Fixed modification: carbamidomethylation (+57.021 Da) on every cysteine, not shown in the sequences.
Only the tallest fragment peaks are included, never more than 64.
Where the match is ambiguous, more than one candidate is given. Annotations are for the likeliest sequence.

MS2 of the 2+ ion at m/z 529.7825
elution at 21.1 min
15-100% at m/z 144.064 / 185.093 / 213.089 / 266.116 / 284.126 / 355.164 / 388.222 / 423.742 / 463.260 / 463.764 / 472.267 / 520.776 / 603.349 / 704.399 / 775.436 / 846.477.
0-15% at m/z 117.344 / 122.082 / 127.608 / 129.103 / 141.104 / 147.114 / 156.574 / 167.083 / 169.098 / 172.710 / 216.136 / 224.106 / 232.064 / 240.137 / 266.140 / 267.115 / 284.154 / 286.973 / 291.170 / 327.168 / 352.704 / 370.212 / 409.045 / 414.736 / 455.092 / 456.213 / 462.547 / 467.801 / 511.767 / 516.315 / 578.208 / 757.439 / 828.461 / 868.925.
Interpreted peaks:
147.114,y1+
291.170,y3+
388.222,y4+
516.315,y5+
603.349,y6+
704.399,y7+
352.704,y7++
775.436,y8+
846.477,y9+
423.742,y9++
472.267,y10++
213.089,b2+
284.126,b3+
355.164,b4+
456.213,b5+
129.103,y1-H2O+
370.212,y4-H2O+
828.461,y9-H2O+
414.736,y9-H2O++
463.260,y10-H2O++
266.116,b3-H2O+
327.168,b7-H2O++
185.093,a2+
520.776,p-H2O++
141.104,PA-CO internal
169.098,PA internal
216.136,SK internal
240.137,PAA internal
463.764,y10-H2O++ iso1
Assignment: DPAATSKPSGK
ID confidence: high
Modifications: none | Monoisotopic mass: 1057.5404 Da | Mass error: +9.5 ppm | Intensity explained: 88% | Protein match: Protein phosphatase Slingshot homolog 1 (SSH1, Q8WYL5) | Residues: 1024-1034 | Order not fixed by the main ion series: S9-G10

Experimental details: The sample originates from Homo sapiens. Peptides were generated by digestion with trypsin. Ion dissociation was performed by HCD.